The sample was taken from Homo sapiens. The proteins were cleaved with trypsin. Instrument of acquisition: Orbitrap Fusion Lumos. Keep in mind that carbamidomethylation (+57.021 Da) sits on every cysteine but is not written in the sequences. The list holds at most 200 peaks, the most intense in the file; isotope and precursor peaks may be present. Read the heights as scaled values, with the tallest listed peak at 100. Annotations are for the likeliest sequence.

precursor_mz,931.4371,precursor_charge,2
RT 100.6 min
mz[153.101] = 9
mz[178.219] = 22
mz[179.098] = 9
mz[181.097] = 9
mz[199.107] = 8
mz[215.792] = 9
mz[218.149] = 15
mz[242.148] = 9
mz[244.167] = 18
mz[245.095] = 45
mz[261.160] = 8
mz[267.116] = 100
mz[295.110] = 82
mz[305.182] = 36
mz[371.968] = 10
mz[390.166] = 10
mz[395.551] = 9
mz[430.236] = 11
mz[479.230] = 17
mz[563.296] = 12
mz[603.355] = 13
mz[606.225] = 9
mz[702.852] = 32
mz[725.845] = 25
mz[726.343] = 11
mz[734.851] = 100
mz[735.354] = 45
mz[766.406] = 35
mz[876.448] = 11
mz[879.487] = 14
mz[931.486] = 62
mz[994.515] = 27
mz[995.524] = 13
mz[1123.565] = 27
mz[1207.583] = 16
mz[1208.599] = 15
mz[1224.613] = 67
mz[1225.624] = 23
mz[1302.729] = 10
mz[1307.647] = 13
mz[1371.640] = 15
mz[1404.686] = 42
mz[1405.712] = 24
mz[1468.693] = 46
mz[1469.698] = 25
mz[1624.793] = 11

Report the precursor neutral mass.
Take the m/z, subtract 1.00728, multiply what remains by 2, and you get 1860.860 Da.

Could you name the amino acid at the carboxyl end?
K, lysine.

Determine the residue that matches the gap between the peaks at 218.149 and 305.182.
The difference is 87.033, which corresponds to serine (S), residue mass 87.032.

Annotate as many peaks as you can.
y2 +AK (218.15) | y3 +S (305.18) | y7 (766.41) | y8 +I (879.49) | y9 +D (994.52) | y10 +E (1123.57) | y11 +T (1224.61) | y12 +M[Oxidation] (1371.64) | y13 +P (1468.69) | y13(2+) (734.85) | b2 +MY (295.11) | y11-NH3 (1207.58) | y12-CH4SO (1307.65) | y13-CH4SO(2+) (702.85) | y13-H2O(2+) (725.85) | a2 (267.12) | internal-PM[Oxidation] (245.10) | y13-H2O(2+) 13C (726.34) | y13(2+) 13C (735.35) | y9 13C (995.52) | y11 13C (1225.62) | y13 13C (1469.70)

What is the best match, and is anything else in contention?
MYVPM[Oxidation]TEDIYNAISAK (confidence 0.99)

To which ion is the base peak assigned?
Assignment for m/z 267.116: a2, i.e. the first 2 residues (MY), charge 1+, minus CO.

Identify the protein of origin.
Long-chain fatty acid transport protein 2 (SLC27A2, O14975), residues 601 to 616.

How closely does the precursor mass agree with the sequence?
Against the calculated m/z of 931.4392, the error is -2.2 ppm.